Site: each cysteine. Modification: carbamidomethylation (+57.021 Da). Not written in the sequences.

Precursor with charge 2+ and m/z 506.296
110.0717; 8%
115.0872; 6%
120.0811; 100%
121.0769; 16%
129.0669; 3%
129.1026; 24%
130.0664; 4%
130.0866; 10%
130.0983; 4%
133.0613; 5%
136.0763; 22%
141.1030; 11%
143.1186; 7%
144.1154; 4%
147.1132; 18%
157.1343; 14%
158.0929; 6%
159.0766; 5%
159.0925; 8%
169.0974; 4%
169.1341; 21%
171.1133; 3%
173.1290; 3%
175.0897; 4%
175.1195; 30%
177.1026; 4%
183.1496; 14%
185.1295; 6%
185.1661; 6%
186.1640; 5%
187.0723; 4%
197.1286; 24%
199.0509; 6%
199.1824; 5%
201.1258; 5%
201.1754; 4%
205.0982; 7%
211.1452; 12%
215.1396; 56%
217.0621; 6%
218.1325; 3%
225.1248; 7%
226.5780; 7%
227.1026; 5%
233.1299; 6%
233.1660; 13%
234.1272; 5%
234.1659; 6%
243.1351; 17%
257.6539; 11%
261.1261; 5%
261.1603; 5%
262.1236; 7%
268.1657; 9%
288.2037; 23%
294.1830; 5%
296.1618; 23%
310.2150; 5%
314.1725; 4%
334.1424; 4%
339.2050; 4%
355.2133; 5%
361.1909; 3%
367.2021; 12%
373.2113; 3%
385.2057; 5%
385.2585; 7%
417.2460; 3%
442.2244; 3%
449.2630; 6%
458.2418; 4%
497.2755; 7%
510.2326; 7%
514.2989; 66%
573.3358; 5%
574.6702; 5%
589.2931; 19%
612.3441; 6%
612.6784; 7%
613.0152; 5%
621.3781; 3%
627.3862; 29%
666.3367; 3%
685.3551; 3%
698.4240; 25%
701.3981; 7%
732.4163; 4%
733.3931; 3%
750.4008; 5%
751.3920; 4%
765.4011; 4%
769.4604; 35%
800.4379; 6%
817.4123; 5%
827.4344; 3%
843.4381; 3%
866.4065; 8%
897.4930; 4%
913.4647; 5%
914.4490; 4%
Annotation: y1+ +R = 175.1195 | y2+ +L = 288.2037 | y3+ +E = 417.2460 | y4+ +P = 514.2989 | y4++ = 257.6539 | y5+ +L = 627.3862 | y6+ +A = 698.4240 | y7+ +A = 769.4604 | b2+ +EL = 243.1351 | b3+ +A = 314.1725 | b4+ +A = 385.2057 | y1-NH3+ = 158.0929 | y4-NH3+ = 497.2755 | b2-H2O+ = 225.1248 | b3-H2O+ = 296.1618 | b4-H2O+ = 367.2021 | a2+ = 215.1396
Candidates, best first:
* ELAALPELR, almost certain
Chemical formula: C45H78N12O14
Calculated mass: 1010.5760 Da
Matched intensity: 35%
Backbone bonds with an ion: 7 of 8
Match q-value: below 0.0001

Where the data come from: Taxonomy: Arabidopsis thaliana. Experimental condition: strain: Col-0; genotype: wild type; treatment: 15N metabolic labelling. Proteins were subjected to digestion with trypsin. The fragmentation method was HCD, and the measurements were made on Orbitrap Exploris 240.